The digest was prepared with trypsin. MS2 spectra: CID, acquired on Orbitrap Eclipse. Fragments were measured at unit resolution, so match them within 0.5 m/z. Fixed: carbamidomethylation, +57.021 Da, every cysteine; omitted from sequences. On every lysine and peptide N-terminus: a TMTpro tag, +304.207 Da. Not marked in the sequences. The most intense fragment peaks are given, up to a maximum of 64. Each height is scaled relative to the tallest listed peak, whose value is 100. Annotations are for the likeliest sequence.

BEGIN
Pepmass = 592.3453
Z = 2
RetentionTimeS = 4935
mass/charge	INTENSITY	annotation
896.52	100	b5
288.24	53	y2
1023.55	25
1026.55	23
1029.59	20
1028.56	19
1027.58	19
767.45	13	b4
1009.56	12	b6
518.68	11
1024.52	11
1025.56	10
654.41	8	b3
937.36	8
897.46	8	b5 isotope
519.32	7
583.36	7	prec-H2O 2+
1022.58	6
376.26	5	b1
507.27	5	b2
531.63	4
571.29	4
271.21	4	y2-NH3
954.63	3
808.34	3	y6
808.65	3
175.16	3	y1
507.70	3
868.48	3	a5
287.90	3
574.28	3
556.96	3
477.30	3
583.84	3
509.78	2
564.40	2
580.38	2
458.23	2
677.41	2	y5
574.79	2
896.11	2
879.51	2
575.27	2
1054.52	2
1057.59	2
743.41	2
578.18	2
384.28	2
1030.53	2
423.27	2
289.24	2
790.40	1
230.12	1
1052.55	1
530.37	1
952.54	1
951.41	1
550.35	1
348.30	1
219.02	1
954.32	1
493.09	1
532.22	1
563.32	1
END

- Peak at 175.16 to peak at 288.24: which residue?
  The spacing comes out at 113.08. That corresponds to leucine or isoleucine (L/I), residue mass 113.08.

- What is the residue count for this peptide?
  The peptide has 7 residues.

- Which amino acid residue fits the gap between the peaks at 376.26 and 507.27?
  The observed gap, 131.01, agrees with the residue mass of methionine (M), 131.04.

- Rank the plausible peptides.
  AMFIELR - 0.99